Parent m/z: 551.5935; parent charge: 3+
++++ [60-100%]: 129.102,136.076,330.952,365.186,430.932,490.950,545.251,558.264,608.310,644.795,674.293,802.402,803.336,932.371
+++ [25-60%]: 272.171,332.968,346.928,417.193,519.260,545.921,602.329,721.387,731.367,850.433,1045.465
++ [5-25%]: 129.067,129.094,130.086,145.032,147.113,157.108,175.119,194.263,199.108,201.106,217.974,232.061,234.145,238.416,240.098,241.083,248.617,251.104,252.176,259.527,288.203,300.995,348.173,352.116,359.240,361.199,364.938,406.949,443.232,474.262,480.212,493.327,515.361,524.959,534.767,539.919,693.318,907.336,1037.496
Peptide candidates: {"RMEQEEELKDMSK": 0.99}
Mods: none
Chemical formula: C66H113N19O26S2
Matched intensity: 43%
Cleavages seen: 10 of 12
Source protein: Cilia- and flagella-associated protein 45 (CFAP45, Q9UL16)
Species: Homo sapiens
Observed mass: 1651.759 Da
Residues whose order the peaks leave open: R1-E3
Explained peaks: y1 at 147.113; y2 at 234.145; y3 at 365.186; y4 at 480.212; y5 at 608.310; y6 at 721.387; y6++ at 361.199; y7 at 850.433; b3 at 417.193; b4 at 545.251; b5 at 674.293; b6 at 803.336; b7 at 932.371; b8 at 1045.465; b10++ at 644.795; y1-H2O at 129.102; y1-NH3 at 130.086; parent-NH3+++ at 545.921

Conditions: The analysed material came from Homo sapiens. The peptide ions were fragmented by HCD.